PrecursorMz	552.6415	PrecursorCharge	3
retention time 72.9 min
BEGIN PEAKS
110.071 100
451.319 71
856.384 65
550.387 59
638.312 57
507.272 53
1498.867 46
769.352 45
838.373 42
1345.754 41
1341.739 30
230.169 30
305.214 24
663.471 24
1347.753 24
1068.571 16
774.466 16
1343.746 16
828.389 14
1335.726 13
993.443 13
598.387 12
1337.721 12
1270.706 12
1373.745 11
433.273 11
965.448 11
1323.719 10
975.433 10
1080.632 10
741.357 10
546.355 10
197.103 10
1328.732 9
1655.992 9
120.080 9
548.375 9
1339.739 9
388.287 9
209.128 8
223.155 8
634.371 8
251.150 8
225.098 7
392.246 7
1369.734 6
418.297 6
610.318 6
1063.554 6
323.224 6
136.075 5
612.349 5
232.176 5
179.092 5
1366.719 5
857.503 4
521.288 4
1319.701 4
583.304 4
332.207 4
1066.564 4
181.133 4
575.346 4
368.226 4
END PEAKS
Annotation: y1 +K[+304.2071] = 451.319 | y2 +V = 550.387 | y3 +L = 663.471 | b1 +[+304.2071]-S = 392.246 | b2 +D = 507.272 | b3 +M = 638.312 | b4 +M = 769.352 | b5 +S = 856.384 | b6 +H = 993.443 | b5-H2O = 838.373 | b6-H2O = 975.433 | a3 = 610.318 | a4 = 741.357 | a5 = 828.389 | a6 = 965.448 | internal-SH-CO = 197.103 | internal-HL-CO = 223.155 | internal-SH = 225.098 | internal-HL = 251.150 | H immonium = 110.071 | cleaved tag = 305.214
Proposed sequence: [+304.2071]-SDMMSHLVK[+304.2071] (99%)
Mods: a TMTpro tag on the N-terminus and a TMTpro tag on K9
Elemental formula: C59[13C]14H124N14[15N]4O20S2
Monoisotopic mass: 1654.9032 Da
Mass error: -0.3 ppm
Backbone bonds with an ion: 8 of 8
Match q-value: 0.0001
From protein: DNA replication licensing factor MCM5 (Mcm5, P49718)
Protein positions: 142-150

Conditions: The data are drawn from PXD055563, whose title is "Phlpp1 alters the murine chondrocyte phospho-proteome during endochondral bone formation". The sample originates from Mus musculus. Sample details: material: chondrocytes; extract: total protein (unenriched); fraction: 11. For digestion, trypsin was used. The data come from Orbitrap Fusion Lumos.